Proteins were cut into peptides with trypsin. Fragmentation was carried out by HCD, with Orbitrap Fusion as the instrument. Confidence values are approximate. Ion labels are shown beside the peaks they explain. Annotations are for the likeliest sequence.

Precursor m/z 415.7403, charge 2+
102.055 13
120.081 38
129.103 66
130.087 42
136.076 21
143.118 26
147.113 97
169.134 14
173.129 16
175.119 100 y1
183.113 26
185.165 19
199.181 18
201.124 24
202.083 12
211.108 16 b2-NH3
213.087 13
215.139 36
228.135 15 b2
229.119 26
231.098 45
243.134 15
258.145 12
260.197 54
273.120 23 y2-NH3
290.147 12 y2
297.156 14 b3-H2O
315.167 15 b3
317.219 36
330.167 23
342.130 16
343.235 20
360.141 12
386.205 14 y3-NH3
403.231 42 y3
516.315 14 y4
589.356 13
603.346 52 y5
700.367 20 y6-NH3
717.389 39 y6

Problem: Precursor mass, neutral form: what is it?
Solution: The calculation (m/z − 1.00728) × 2 returns 829.466 Da.

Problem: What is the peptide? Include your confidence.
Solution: INSIIDR
Assignment confidence: 99%

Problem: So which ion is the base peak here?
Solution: The ion y1 accounts for m/z 175.119: the last residue (R), charge 1+.

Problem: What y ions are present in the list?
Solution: y1, y2, y3, y4, y5 and y6.

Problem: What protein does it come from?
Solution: Protein translocase subunit SecA (secA, Q8RI93), residues 440 to 446.